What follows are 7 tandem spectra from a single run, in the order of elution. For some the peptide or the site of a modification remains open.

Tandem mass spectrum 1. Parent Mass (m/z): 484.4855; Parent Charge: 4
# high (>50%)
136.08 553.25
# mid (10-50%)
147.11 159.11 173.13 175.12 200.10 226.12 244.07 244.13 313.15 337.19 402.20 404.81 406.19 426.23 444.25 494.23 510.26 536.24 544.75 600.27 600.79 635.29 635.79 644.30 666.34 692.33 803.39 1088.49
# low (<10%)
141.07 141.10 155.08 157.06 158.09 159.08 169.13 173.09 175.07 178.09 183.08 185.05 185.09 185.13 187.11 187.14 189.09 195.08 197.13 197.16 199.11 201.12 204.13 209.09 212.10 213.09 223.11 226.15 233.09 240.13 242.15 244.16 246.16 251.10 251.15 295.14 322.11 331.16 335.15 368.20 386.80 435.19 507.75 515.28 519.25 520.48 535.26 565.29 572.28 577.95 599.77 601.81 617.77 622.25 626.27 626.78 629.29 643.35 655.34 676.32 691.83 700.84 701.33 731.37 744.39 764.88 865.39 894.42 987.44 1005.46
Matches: {"(+57.02)-VSDKIAQMSDHIFAC(+57.02)R": "fair"}
Observed mass: 1933.913 Da
Peak annotations: {"y4": 553.25, "y1": 175.12, "y5": 666.34, "y3": 406.19, "y8-H2O^2": 494.23, "SDKI internal": 444.25, "b2-H2O": 226.12, "y6": 803.39, "y6^2": 402.20, "b11^2 isotope": 635.79, "b11^2": 635.29, "b2": 244.13, "y2": 335.15, "b11-NH3^2": 626.78, "y8-H2O": 987.44, "y1-NH3": 158.09, "a3": 331.16, "b12^2": 691.83, "y8": 1005.46}

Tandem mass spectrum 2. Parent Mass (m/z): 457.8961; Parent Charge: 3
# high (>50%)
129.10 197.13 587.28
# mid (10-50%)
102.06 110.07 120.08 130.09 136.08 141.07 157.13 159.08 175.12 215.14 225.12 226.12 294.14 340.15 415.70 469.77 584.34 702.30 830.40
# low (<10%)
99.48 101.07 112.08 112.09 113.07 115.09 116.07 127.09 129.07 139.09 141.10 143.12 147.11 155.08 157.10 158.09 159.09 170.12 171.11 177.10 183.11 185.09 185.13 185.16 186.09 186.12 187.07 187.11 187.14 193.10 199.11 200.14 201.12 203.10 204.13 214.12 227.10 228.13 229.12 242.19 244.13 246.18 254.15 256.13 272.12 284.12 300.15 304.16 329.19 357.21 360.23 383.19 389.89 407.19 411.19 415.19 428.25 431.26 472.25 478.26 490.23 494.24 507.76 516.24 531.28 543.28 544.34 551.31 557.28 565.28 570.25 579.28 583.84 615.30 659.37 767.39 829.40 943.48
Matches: {"ELDAIKDPE(+57.02)ER": "fair"}
Observed mass: 1370.666 Da
Peak annotations: {"y4": 587.28, "a2": 215.14, "y1": 175.12, "y5": 702.30, "y6^2": 415.70, "b2-H2O": 225.12, "y6": 830.40, "b3-H2O": 340.15, "a1": 102.06, "y4^2": 294.14, "y9^2": 565.28, "y2": 304.16, "y3": 490.23, "y6-NH3^2": 407.19, "y7^2": 472.25, "LDA internal": 300.15, "y1-NH3": 158.09, "IKD internal": 357.21, "b4-H2O": 411.19, "y4-NH3": 570.25, "imm. R-NH3": 112.09, "b7-H2O": 767.39, "y8^2": 507.76, "DAIK internal": 428.25, "y7": 943.48}

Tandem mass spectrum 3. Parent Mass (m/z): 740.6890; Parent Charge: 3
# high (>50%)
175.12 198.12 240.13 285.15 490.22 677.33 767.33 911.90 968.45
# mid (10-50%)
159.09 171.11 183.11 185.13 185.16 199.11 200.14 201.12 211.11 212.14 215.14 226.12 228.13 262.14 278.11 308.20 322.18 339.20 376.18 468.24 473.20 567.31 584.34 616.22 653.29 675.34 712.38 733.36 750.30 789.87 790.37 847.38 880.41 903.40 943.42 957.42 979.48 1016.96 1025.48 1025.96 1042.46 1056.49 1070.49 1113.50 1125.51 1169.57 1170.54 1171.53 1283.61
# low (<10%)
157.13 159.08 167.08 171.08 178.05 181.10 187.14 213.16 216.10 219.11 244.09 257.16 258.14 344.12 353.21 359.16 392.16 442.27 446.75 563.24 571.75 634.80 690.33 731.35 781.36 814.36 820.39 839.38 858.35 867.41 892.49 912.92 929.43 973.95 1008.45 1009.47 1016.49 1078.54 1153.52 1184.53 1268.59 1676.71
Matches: {"(+57.02)-LNLEDNDRDVVINYNNDK": "good"}
Mods: carbamidomethylation on the N-terminus
Elemental formula: C92H146N28O36
Monoisotopic mass: 2219.0455 Da
Bond coverage: 14 of 17
Observed mass: 2219.045 Da
Peak annotations: {"b2": 285.15, "y6": 767.33, "y4": 490.22, "y15^2": 911.90, "y16^2": 968.45, "y7": 880.41, "y3": 376.18, "y17^2": 1025.48, "y5": 653.29, "y2": 262.14, "y14^2": 847.38, "y17-NH3^2": 1016.96, "y4-NH3": 473.20, "y8": 979.48, "y13^2 isotope": 790.37, "y6-NH3": 750.30, "y11^2": 675.34, "b1": 171.11, "y13^2": 789.87, "y15-NH3^2": 903.40, "b8-H2O": 1009.47, "y13-NH3^2": 781.36, "b9-NH3^2": 563.24, "y3-NH3": 359.16, "y9": 1078.54, "NYN internal": 392.16, "NND internal": 344.12, "a2": 257.16, "b9^2": 571.75}

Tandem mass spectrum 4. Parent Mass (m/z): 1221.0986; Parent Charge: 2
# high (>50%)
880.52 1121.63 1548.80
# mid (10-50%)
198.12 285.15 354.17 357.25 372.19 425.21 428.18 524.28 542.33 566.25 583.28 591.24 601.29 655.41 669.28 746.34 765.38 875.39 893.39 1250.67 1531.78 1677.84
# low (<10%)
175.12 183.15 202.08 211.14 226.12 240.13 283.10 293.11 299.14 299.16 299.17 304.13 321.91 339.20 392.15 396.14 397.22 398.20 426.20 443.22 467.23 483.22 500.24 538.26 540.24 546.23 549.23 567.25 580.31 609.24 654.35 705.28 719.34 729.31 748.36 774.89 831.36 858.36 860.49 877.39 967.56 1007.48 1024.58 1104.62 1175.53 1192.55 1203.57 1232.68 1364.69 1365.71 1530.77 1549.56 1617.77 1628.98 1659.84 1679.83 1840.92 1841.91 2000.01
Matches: {"(+57.02)-LNSAGTYEPSNEPGSPQLGQPLK": "fair"}
Observed mass: 2440.183 Da
Peak annotations: {"y11": 1121.63, "y15": 1548.80, "y8": 880.52, "b2": 285.15, "y3": 357.25, "b6-H2O": 583.28, "b3": 372.19, "b4-H2O": 425.21, "b3-H2O": 354.17, "y5": 542.33, "EPSN internal": 428.18, "b7-H2O": 746.34, "y15-NH3": 1531.78, "y16": 1677.84, "b8-H2O": 875.39, "y6": 655.41, "PQLGQ internal": 524.28, "y12": 1250.67, "b8": 893.39, "PQ-CO internal": 198.12, "b6": 601.29, "b4": 443.22, "y10": 1024.58, "YE internal": 293.11, "y16-H2O": 1659.84, "PQ internal": 226.12, "y9": 967.56, "b4-NH3": 426.20, "b5-NH3": 483.22, "y15-H2O": 1530.77, "b5": 500.24, "y12-H2O": 1232.68, "PL internal": 211.14, "PSN internal": 299.14, "y17": 1840.92, "NS internal": 202.08, "PQL internal": 339.20, "PL-CO internal": 183.15, "y15^2": 774.89, "PGSPQ internal": 467.23, "PGSPQL internal": 580.31, "QLG internal": 299.17}

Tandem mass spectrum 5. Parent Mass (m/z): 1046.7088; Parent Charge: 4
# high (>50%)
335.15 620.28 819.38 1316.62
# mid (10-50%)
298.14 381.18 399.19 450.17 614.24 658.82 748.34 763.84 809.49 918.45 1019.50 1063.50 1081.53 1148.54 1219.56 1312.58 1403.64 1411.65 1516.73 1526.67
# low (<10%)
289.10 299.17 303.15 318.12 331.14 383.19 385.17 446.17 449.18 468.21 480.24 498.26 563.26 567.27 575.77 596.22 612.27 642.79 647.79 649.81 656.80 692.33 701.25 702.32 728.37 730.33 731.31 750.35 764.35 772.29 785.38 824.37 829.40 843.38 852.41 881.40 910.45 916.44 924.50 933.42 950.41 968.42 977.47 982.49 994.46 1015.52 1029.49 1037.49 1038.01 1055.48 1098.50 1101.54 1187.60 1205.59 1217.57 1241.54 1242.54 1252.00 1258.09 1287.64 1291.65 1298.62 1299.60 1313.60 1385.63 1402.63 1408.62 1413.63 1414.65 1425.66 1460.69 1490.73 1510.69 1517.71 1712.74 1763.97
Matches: {"TGAC(+57.02)SHPLGSIC(+57.02)AVDADSC(+57.02)QEDSTFLSPAETVAQGLDC(+57.02)R at M+1": "firm"}
Mods: carbamidomethylation on C4, carbamidomethylation on C12, carbamidomethylation on C19 and carbamidomethylation on C38
Elemental formula: C169H268N50O66S4
Monoisotopic mass: 4181.8035 Da
Bond coverage: 23 of 38
Observed mass: 4182.806 Da (M+1 peak)
Peak annotations: {"y7": 819.38, "y2": 335.15, "y12": 1316.62, "y5": 620.28, "y6": 748.34, "y13": 1403.64, "y9": 1019.50, "b14": 1411.65, "y8": 918.45, "PAE internal": 298.14, "y3": 450.17, "b11": 1081.53, "y12^2": 658.82, "b13": 1312.58, "b11-H2O": 1063.50, "b15^2": 763.84, "b6": 614.24, "PAET internal": 399.19, "b15": 1526.67, "y14": 1516.73, "y11": 1219.56, "y10": 1148.54, "b12 isotope": 1242.54, "b10": 968.42, "b12": 1241.54, "b24-NH3^2": 1252.00, "b13^2": 656.80, "y12-NH3": 1299.60, "y6-NH3": 731.31, "b17": 1712.74, "y4": 563.26, "SPAE internal": 385.17, "y6-H2O": 730.33, "y12-H2O^2": 649.81, "y12-H2O": 1298.62, "b10-H2O": 950.41, "y13-H2O": 1385.63, "C(+57.02)Q internal": 289.10, "b6-H2O": 596.22, "b9": 881.40, "C(+57.02)AV internal": 331.14, "VAQ internal": 299.17, "b8": 824.37, "y13^2": 702.32, "y14-NH3^2": 750.35, "PAETV internal": 498.26, "b13-H2O^2": 647.79, "y2-NH3": 318.12, "b12-H2O^2": 612.27, "C(+57.02)AVD internal": 446.17}

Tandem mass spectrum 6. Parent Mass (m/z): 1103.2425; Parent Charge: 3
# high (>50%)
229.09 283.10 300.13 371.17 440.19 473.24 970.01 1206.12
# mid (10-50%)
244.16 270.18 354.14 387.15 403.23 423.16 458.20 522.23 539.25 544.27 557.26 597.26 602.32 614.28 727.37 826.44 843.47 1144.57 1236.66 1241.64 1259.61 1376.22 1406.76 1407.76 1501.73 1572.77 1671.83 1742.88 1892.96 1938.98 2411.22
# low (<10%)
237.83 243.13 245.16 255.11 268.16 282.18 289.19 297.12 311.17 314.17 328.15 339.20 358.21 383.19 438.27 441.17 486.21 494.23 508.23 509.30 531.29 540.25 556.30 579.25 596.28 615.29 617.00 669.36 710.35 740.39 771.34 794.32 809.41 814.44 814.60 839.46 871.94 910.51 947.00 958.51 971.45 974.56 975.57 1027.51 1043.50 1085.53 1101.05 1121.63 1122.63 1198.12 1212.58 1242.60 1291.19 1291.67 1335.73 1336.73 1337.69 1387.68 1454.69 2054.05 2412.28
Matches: {"(+57.02)-NGAASVGLVAPLFDPVAVANKDWDQIAQNAAK": "fair"}
Observed mass: 3306.706 Da
Peak annotations: {"b2": 229.09, "PLFD internal": 473.24, "b4": 371.17, "b3-NH3": 283.10, "b3": 300.13, "y22^2": 1206.12, "b5-H2O": 440.19, "y18^2": 970.01, "y18": 1938.98, "y23^2": 1241.64, "b6-H2O": 539.25, "b7-NH3": 597.26, "y14": 1572.77, "b7": 614.28, "y11": 1259.61, "y6": 602.32, "y15": 1671.83, "VGL internal": 270.18, "y8": 843.47, "b9": 826.44, "y26^2": 1376.22, "y16": 1742.88, "b4-NH3": 354.14, "b5": 458.20, "y13": 1501.73, "b13-H2O": 1236.66, "b8": 727.37, "y4": 403.23, "y10": 1144.57, "b6": 557.26, "y22": 2411.22, "y7^2": 358.21, "y20^2": 1101.05, "b8-NH3": 710.35, "PVAVA internal": 438.27, "y5": 531.29, "b6-NH3": 540.25, "y12": 1387.68, "y24^2": 1291.19, "y19": 2054.05, "y19^2": 1027.51, "y3": 289.19, "PLFDPV internal": 669.36, "VAP internal": 268.16, "APL internal": 282.18, "b5-NH3": 441.17, "y16^2": 871.94, "b9-NH3": 809.41, "y11-NH3": 1242.60, "DPVA internal": 383.19, "b7-H2O": 596.28}

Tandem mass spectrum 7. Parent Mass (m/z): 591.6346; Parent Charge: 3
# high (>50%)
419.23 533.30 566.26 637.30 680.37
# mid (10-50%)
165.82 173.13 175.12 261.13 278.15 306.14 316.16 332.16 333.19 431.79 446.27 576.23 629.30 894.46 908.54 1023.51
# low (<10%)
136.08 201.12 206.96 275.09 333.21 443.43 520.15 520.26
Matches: {"(+57.02)-TFLM(+15.99)AIEDVFSITGR": "fair"}
Observed mass: 1771.882 Da
Peak annotations: {"y6": 680.37, "y5": 533.30, "b5": 637.30, "b4": 566.26, "b3": 419.23, "y3": 333.19, "y4": 446.27, "a2": 278.15, "b2": 306.14, "y9": 1023.51, "LM(+15.99)A internal": 332.16, "LM(+15.99) internal": 261.13, "y8": 894.46, "SI-CO internal": 173.13, "y3-NH3": 316.16, "y1": 175.12, "SI internal": 201.12}

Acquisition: The sample material stems from Phaeodactylum tricornutum. The enzyme used for digestion was trypsin. MS instrument: Q Exactive Plus.